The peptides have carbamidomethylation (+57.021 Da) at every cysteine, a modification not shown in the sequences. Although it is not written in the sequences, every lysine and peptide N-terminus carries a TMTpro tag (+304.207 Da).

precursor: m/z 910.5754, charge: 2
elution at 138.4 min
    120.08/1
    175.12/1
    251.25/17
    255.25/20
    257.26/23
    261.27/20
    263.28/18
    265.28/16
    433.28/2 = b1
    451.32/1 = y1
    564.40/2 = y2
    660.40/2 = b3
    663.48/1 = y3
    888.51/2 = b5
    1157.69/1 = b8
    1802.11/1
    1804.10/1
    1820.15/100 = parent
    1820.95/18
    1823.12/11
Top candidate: QVQIDGLVVLK
How sure: high, 90%
Modifications: only the fixed ones | Chemical formula: C71[13C]14H148N16[15N]4O22 | Monoisotopic mass: 1819.1428 Da | Mass error: -3.6 ppm | Matched intensity: 43% | Cleavages seen: 6 of 10 | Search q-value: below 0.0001 | Protein match: Eukaryotic translation initiation factor 3 subunit H (Eif3h, A0A9J7GKU3) | Protein positions: 38-48 | Protein's organism: Cricetulus griseus | Neutral mass: 1819.136 Da

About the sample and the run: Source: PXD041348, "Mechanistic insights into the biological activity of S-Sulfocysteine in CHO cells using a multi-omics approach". The sample was sourced from Cricetulus griseus. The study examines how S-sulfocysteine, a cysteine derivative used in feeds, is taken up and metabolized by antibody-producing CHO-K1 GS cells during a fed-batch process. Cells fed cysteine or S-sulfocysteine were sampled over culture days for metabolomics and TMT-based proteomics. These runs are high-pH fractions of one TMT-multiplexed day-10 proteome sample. Conditions of this sample: run type: fraction series; strain: CHO-K1 GS; material: cells; extract: tryptic peptides, high pH reversed-phase fraction; fraction: fraction 4. The proteins were cleaved with trypsin. The instrument used was timsTOF Pro.